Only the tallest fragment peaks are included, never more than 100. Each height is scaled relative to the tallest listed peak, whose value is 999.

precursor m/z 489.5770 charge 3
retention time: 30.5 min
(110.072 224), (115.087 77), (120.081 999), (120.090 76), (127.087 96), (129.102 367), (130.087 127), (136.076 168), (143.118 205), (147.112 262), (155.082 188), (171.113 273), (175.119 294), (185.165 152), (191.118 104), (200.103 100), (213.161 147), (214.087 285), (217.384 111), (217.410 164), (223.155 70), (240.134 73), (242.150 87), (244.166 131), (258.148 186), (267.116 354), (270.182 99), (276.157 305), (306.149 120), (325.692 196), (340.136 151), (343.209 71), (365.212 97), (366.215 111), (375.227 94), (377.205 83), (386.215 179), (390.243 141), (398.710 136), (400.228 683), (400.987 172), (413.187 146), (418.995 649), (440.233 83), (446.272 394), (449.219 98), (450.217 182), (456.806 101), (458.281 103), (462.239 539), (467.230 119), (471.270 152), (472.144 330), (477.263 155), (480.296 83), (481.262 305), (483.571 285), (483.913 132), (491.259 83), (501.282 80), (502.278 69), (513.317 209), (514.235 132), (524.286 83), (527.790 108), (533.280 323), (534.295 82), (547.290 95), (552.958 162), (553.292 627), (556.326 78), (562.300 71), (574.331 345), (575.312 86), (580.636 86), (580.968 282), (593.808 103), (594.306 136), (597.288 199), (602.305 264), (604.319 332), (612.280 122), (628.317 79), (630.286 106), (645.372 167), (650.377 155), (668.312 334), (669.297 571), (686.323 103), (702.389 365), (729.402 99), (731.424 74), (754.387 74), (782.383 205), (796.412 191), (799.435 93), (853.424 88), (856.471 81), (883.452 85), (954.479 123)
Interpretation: QATRGDGLAFQM[Oxidation]R
Estimated probability: 0.98
Chemical formula: C60H99N21O20S | Monoisotopic mass: 1465.7096 Da | Bonds covered: 6 of 12 | Organism: Mus musculus | Precursor neutral mass: 1465.709 Da
Peak annotations: y1 (175.119), y3 (450.217), y4 (597.288), y5 (668.312), b2 (200.103), b7 (686.323), y3-64 (386.215), y4-64 (533.280), y5-64 (604.319), b4-17 (440.233), b6-17 (612.280), b6-18(2+) (306.149), b7-17 (669.297), b8-17 (782.383), b9-17 (853.424), precursor-18(3+) (483.571), imm. F (120.081)

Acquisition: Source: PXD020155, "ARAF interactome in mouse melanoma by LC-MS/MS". Sampled organism(s): Mus musculus. Sample conditions: strain: NRAS-mutated mouse melanoma cells; material: cultured melanoma cells; medium: HAM F-12 with 10% fetal bovine serum; extract: anti-ARAF immunoprecipitation, on-bead tryptic digest. Cleavage enzyme: trypsin. Spectra were acquired by HCD fragmentation; the instrument was Q Exactive HF-X.